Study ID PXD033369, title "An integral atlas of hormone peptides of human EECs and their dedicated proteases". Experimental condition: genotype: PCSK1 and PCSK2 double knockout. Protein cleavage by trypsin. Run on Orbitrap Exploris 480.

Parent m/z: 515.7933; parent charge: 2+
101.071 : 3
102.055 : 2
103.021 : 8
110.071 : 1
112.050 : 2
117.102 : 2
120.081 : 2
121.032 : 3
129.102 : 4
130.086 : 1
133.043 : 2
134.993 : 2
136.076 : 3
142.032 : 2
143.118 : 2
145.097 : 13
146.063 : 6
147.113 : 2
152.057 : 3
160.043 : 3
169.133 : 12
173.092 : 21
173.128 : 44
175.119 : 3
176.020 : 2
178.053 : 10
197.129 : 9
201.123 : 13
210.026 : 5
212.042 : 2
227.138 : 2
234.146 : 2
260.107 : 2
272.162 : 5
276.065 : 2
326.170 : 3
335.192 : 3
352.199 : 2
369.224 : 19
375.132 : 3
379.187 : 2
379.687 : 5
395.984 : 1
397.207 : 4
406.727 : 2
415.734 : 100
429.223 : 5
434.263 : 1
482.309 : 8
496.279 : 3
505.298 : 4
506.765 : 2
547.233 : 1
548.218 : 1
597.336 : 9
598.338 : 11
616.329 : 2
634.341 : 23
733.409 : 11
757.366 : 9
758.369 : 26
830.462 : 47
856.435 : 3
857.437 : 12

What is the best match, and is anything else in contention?
TVPVEAVTSK
Conf.: 0.99

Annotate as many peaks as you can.
  102.055 immonium E
  129.102 y1-H2O
  130.086 y1-NH3
  147.113 y1
  169.133 int VP-CO
  173.128 a2
  197.129 int VP
  201.123 b2
  234.146 y2
  326.170 int PVE
  335.192 y3
  397.207 int PVEA
  406.727 y8-H2O++
  415.734 y8++
  434.263 y4
  496.279 int PVEAV
  505.298 y5
  616.329 y6-H2O
  634.341 y6
  733.409 y7
  830.462 y8
Further peaks fit a co-eluting peptide: TAVC[+57.0215]DIPPR, 2+, precursor 514.76. Ions: b2 173.092, y1 175.119, b3 272.162, y3 369.224, y4 482.309, y5 597.336, y6 757.366, y7 856.435